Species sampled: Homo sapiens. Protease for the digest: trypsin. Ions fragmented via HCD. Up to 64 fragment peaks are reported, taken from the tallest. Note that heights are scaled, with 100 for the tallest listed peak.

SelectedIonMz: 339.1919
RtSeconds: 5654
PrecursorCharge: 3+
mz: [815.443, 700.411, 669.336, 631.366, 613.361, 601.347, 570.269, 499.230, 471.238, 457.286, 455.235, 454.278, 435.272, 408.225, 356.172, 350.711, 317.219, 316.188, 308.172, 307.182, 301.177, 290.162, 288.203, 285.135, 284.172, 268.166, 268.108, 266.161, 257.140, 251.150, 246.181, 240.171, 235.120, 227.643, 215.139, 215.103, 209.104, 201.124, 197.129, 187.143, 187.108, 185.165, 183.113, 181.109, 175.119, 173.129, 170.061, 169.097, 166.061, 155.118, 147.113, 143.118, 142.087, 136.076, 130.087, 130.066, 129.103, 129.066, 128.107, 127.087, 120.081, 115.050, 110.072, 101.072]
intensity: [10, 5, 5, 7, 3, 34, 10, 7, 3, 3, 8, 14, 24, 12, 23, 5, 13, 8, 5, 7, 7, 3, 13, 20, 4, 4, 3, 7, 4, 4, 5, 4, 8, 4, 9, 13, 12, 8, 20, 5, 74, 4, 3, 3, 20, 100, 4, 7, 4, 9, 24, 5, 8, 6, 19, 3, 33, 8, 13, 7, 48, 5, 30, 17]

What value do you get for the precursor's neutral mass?
With 1.00728 as the proton mass, (m/z − 1.00728) × 3 = 1014.554 Da.

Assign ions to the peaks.
a2 = 173.129, internal VD-CO = 187.108, immonium F = 120.081, y5 = 601.347, y1-H2O = 129.103, immonium H = 110.072, y1 = 147.113, internal FHA = 356.172, internal FH = 285.135, y1-NH3 = 130.087, y4 = 454.278, y3 = 317.219, internal VD = 215.103, y7^2 = 408.225, internal HA = 209.104, y7 = 815.443, b2 = 201.124, y5^2 = 301.177, internal DVFH = 499.230, y6^2 = 350.711, y6 = 700.411, y2 = 246.181, internal HAV = 308.172, y4^2 = 227.643, internal FH-CO = 257.140, b2-H2O = 183.113, internal HA-CO = 181.109

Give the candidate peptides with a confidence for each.
TVDVFHAVK
How sure: 99%

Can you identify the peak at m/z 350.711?
That's y6^2 at m/z 350.711, in other words the last 6 residues (VFHAVK), charge 2+.

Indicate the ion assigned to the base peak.
It is a2 at m/z 173.129: the first 2 residues (TV), charge 1+, minus CO.

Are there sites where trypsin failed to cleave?
None were missed.